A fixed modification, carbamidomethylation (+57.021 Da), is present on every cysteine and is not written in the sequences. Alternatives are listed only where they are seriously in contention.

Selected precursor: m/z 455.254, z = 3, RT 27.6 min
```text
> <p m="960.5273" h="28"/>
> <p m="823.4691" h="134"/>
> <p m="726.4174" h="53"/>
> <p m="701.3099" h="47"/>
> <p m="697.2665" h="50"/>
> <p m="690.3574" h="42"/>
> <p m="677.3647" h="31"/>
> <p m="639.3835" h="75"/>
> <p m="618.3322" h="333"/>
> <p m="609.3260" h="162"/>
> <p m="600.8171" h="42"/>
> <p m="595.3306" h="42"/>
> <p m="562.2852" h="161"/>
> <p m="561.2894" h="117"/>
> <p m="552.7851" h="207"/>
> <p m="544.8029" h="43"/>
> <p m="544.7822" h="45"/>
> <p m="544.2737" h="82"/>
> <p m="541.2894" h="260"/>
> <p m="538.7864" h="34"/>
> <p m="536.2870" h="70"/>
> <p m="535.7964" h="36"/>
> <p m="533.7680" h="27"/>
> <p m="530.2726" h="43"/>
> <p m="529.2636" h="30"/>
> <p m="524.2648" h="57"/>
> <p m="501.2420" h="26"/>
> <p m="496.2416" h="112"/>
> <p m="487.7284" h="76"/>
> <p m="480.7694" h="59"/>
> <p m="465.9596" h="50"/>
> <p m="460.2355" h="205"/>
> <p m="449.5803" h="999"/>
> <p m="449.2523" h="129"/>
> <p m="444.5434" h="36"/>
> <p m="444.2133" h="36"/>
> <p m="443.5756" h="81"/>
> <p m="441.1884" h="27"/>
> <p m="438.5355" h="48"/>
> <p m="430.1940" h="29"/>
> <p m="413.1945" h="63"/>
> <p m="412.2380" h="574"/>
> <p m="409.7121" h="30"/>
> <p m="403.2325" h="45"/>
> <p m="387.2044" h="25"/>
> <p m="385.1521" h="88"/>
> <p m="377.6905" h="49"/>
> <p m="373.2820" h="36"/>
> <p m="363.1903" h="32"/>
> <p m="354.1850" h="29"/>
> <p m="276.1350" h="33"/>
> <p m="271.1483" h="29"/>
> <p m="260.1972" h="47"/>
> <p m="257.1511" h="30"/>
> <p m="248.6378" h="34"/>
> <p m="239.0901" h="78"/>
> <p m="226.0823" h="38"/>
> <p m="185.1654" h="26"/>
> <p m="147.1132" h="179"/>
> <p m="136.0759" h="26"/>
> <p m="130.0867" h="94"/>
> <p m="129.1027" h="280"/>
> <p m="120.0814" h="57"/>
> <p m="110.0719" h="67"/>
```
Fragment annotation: 147.1132 [y1] | 260.1972 [y2] | 373.2820 [y3] | 639.3835 [y5] | 726.4174 [y6] | 823.4691 [y7] | 412.2380 [y7++] | 960.5273 [y8] | 480.7694 [y8++] | 544.8029 [y9++] | 618.3322 [y10++] | 541.2894 [b4] | 271.1483 [b4++] | 363.1903 [b6++] | 496.2416 [b8++] | 552.7851 [b9++] | 609.3260 [b10++] | 129.1027 [y1-H2O] | 130.0867 [y1-NH3] | 403.2325 [y7-H2O++] | 535.7964 [y9-H2O++] | 536.2870 [y9-NH3++] | 387.2044 [b3-NH3] | 524.2648 [b4-NH3] | 354.1850 [b6-H2O++] | 487.7284 [b8-NH3++] | 544.2737 [b9-NH3++] | 600.8171 [b10-NH3++] | 449.2523 [precursor-H2O+++] | 449.5803 [precursor-NH3+++] | 276.1350 [internal FQ] | 413.1945 [internal FQH] | 677.3647 [internal PSHELL] | 110.0719 [imm H] | 120.0814 [imm F]
ID: KFQHPSHELLK - 0.99
Calculated monoisotopic mass: 1362.7408 Da | Share of listed intensity explained: 74% | Order taken from the database: H7-E8

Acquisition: Material from Homo sapiens was analysed. Frag. method: HCD.